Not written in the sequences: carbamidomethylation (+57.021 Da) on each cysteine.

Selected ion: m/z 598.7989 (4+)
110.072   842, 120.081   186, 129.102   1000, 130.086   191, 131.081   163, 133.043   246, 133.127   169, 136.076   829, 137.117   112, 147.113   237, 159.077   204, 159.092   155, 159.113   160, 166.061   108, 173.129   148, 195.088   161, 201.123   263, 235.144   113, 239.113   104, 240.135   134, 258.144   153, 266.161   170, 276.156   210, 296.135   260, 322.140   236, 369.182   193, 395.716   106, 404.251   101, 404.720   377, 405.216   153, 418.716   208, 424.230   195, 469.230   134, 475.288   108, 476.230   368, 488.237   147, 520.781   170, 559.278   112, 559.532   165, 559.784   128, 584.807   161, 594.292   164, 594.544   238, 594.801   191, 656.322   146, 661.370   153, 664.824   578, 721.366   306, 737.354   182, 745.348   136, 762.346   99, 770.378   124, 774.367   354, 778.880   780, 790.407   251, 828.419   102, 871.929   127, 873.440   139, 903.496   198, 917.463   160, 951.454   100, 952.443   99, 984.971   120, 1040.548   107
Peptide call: TGHKPESVDLCGAHIEWAKEK
Conf.: very strong
Modifications: only the fixed ones | Molecular formula: C104H162N30O33S | Calculated monoisotopic mass: 2391.1641 Da | Mass error: +1.0 ppm | Share of listed intensity explained: 68% | Species: Homo sapiens | Residues the ladder does not order: T1-G2, P5-E6, G12-A13
Ions assigned: {"y1": 147.113, "y2": 276.156, "y3": 404.251, "y4": 475.288, "y5": 661.370, "y6": 790.407, "y7": 903.496, "y8": 1040.548, "y8^2": 520.781, "y10^2": 584.807, "y11^2": 664.824, "y12^2": 721.366, "y13^2": 778.880, "y14^2": 828.419, "y15^2": 871.929, "y17^2": 984.971, "y19^4": 559.278, "b2": 159.077, "b3": 296.135, "b4": 424.230, "b7": 737.354, "b7^2": 369.182, "b8^2": 418.716, "b9": 951.454, "b9^2": 476.230, "b14^2": 745.348, "y1-H2O": 129.102, "y1-NH3": 130.086, "y2-H2O": 258.144, "a2": 131.081, "p-H2O^4": 594.292, "p-NH3^4": 594.544, "internal GH": 195.088, "internal HK": 266.161, "imm. H": 110.072, "imm. C(cam)": 133.043, "imm. W": 159.092, "y19^4 M+1": 559.532, "y19^4 M+2": 559.784, "p-NH3^4 M+1": 594.801}

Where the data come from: This one is from Homo sapiens. The sample: extract: whole proteome; method: triplex SILAC (light/medium/heavy), basic reversed-phase fractionation, Q Exactive; silac mix: light DMSO, medium lenalidomide 1 uM, heavy lenalidomide 10 uM; fraction: 02. Proteins were subjected to digestion with trypsin. Note that fragmentation was by HCD.